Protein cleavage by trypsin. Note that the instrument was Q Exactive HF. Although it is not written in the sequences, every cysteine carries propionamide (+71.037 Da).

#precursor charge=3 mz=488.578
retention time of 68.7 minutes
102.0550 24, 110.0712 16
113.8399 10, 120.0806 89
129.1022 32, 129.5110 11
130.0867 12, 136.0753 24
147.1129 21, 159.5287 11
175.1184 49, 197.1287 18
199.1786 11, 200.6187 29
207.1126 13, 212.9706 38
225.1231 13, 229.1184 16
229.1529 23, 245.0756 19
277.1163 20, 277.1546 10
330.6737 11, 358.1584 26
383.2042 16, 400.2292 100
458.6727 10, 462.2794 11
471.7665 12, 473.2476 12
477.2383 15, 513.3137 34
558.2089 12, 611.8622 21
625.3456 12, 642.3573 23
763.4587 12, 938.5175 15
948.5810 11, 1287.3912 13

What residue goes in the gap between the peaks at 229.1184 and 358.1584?
Between the peaks lies a gap of 129.0400, matching glutamate (E), for which the residue mass is 129.0426.

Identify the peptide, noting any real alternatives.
{"IDEMVSFELPQR": "99%"}

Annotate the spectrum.
175.1184 (y1 +R), 400.2292 (y3 +PQ), 200.6187 (y3++), 513.3137 (y4 +L), 642.3573 (y5 +E), 229.1184 (b2 +ID), 358.1584 (b3 +E), 383.2042 (y3-NH3), 245.0756 (int. DE), 277.1163 (int. FE), 102.0550 (imm. E), 120.0806 (imm. F)

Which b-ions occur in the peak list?
b2 and b3.

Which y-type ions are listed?
y1, y3, y4 and y5.

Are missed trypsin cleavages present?
No.